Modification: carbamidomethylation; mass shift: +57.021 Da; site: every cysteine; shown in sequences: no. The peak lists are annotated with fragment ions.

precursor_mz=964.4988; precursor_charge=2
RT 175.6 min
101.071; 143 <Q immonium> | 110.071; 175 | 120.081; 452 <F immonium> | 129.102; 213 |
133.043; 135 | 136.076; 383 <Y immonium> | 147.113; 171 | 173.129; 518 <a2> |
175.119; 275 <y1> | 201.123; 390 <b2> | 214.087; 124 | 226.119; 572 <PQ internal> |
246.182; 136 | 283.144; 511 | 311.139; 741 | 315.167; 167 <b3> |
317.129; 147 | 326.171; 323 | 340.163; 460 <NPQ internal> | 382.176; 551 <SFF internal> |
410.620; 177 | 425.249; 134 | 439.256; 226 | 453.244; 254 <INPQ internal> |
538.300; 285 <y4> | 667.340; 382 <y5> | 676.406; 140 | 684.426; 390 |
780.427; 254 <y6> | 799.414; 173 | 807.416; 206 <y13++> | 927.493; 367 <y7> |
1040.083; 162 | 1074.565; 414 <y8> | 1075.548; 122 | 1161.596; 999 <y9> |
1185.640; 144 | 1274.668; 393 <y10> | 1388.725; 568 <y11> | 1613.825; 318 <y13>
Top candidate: SINPQNLSFFIESYLR
Match confidence: 99%
PTMs: none
Molecular formula: C89H134N22O26
Monoisotopic mass: 1926.9840 Da
Mass error: -0.5 ppm
Share of listed intensity explained: 66%
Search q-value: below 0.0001
Precursor neutral mass: 1926.983 Da
Residues the ladder does not order: S1-I2, P4-Q5, S13-L15

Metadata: Species sampled: Dreissena rostriformis bugensis. Sample conditions: material: digestive gland. Proteolytic enzyme: trypsin. The mass spectrometer was Q Exactive HF-X.